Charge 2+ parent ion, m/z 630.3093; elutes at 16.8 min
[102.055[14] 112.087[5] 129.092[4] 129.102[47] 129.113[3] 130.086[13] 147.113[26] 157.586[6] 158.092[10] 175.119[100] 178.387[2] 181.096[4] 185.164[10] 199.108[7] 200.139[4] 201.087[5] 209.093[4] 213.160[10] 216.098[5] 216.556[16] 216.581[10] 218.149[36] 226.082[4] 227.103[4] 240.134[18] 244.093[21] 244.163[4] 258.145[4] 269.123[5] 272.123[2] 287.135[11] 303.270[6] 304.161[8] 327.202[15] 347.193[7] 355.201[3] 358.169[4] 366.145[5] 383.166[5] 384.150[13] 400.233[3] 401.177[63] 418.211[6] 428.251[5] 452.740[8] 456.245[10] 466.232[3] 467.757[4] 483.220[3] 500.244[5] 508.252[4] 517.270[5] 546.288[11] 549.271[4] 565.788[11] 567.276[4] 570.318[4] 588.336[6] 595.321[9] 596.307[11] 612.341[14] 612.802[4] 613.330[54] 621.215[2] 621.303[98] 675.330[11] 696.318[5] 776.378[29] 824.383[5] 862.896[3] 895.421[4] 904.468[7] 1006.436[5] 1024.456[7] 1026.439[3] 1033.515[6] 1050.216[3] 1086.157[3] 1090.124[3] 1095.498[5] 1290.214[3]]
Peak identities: 102.055 = a1+ | 129.102 = y1-H2O+ | 130.086 = y1-NH3+ | 147.113 = y1+ | 199.108 = a2+ | 200.139 = y2-H2O+ | 209.093 = b2-H2O+ | 218.149 = y2+ | 227.103 = b2+ | 272.123 = internal AAE | 347.193 = y3+ | 355.201 = internal PEK | 452.740 = y9++ | 456.245 = internal PEKT | 466.232 = b4-H2O+ | 508.252 = y10-H2O++ | 546.288 = y6+ | 565.788 = y11++ | 567.276 = b5-H2O+ | 621.303 = precursor-H2O++ | 675.330 = y7+ | 696.318 = b6-H2O+ | 776.378 = y8+ | 824.383 = b8-H2O+ | 895.421 = b9-H2O+ | 904.468 = y9+ | 1024.456 = b10-H2O+ | 1033.515 = y10+ | 1095.498 = b11-H2O+
Candidate sequences:
- EPEKTEGAAEAK (confidence 0.99)
Chemical formula: C52H86N14O22
Calculated monoisotopic mass: 1258.6041 Da
Mass error: -0.1 ppm
Matched intensity: 42%
Backbone bonds with an ion: 9 of 11
Organism: Homo sapiens
Precursor neutral mass: 1258.604 Da
Residues whose order the peaks leave open: G7-A9

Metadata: Organism(s): Homo sapiens. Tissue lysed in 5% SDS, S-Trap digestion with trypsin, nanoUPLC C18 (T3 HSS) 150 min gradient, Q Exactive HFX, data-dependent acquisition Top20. Recorded for this sample: material: brain tissue; clinical group: idiopathic Parkinson's disease. The sample was digested using trypsin. The experiment used HCD for fragmentation.